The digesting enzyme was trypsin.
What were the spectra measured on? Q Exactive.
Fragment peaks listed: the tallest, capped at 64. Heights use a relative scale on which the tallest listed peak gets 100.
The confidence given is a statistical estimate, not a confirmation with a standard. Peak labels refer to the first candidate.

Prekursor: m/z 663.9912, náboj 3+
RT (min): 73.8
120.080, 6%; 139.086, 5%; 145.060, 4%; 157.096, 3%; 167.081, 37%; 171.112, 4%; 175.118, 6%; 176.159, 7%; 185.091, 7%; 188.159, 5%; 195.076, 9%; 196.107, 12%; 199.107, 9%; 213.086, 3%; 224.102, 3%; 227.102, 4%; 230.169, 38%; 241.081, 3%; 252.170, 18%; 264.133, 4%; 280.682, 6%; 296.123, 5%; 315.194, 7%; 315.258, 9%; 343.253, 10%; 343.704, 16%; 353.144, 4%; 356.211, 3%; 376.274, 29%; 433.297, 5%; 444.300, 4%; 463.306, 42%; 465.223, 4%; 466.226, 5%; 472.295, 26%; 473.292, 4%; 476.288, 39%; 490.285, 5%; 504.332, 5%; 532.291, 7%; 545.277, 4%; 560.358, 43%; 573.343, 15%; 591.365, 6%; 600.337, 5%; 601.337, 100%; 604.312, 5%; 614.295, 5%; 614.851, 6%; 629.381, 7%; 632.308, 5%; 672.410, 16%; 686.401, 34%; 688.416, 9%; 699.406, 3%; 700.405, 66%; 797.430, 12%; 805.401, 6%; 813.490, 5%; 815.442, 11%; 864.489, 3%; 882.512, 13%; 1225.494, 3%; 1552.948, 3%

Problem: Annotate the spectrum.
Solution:
ion	m/z
y1	376.274
y2	463.306
y3	560.358
y3(2+)	280.682
b1	343.253
b2	472.295
b3	601.337
b4	700.405
b5	813.490
y4-H3PO4	629.381
y4-H3PO4(2+)	315.194
y5-H3PO4	686.401
y5-H3PO4(2+)	343.704
y6-H3PO4	815.442
b6-H3PO4	882.512
a1	315.258
a2	444.300
a3	573.343
a4	672.410
internal PS-CO	157.096
internal PS-H2O	167.081
internal PS	185.091
internal PE-CO	199.107
internal PE	227.102
cleaved tag	230.169

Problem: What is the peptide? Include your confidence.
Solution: [TMT6plex]-IEEVLS[Phospho]PEGS[Phospho]PSK[TMT6plex] (0.99)

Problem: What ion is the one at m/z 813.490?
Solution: Peak m/z 813.490 -> b5: the first 5 residues (IEEVL), charge 1+.

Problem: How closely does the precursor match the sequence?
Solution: The error is +0.2 ppm relative to the theoretical m/z of 663.9911.

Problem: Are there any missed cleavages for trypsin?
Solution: The peptide contains none.

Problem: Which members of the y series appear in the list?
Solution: y1, y2 and y3.